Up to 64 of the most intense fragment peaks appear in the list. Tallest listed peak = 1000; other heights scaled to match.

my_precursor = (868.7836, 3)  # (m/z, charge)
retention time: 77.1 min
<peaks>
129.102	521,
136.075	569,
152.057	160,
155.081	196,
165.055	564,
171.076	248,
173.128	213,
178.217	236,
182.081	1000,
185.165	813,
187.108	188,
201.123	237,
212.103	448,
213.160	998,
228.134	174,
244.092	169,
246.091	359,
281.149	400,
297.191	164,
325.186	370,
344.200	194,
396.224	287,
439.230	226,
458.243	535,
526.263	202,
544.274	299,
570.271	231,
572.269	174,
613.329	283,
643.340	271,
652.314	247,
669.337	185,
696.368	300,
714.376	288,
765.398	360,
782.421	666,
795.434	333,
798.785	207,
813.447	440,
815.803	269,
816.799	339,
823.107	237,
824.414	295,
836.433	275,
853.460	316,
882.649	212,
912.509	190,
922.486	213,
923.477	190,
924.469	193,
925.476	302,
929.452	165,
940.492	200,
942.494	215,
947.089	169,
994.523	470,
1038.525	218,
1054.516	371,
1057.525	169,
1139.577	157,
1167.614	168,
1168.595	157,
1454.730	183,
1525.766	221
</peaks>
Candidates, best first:
1. VLMNPNIASVQTNEVGLKQADTVY (0.99)
Mods: none | Molecular formula: C113H186N30O38S | Calculated mass: 2603.3265 Da | Error: +0.9 ppm | Matched intensity: 54% | Cleavages seen: 12 of 23 | Protein's organism: Homo sapiens | Neutral mass: 2603.329 Da | Stretches of unproven order: V1-L2, P5-N6, V10-Q11, T12-V15, G16-L17, K18-T22
Annotated peaks: y1 (182.081), b2 (213.160), a2 (185.165), b7 (782.421), imm Y (136.075), b4 (458.243), y9 (994.523), int. NP (212.103), y2 (281.149), int. PNI (325.186), b7-NH3 (765.398), int. MN (246.091), b8 (853.460), y7 (824.414), int. PNIA (396.224), b8-NH3 (836.433), b6-NH3 (652.314), int. TV (201.123), int. NPNI (439.230), b9-H2O (922.486), int. TV-CO (173.128), b9 (940.492), b3 (344.200), int. SV (187.108), b6 (669.337), int. NI (228.134), int. NE (244.092), b11 (1167.614)

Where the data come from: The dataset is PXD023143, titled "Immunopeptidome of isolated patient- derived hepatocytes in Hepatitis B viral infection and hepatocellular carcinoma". The sample comes from Homo sapiens. Conditions of this sample: extract: HLA-I bound peptides (immunoprecipitation). Peptides analyzed as is, no protease digest. Which instrument and fragmentation? Orbitrap Fusion Lumos and HCD.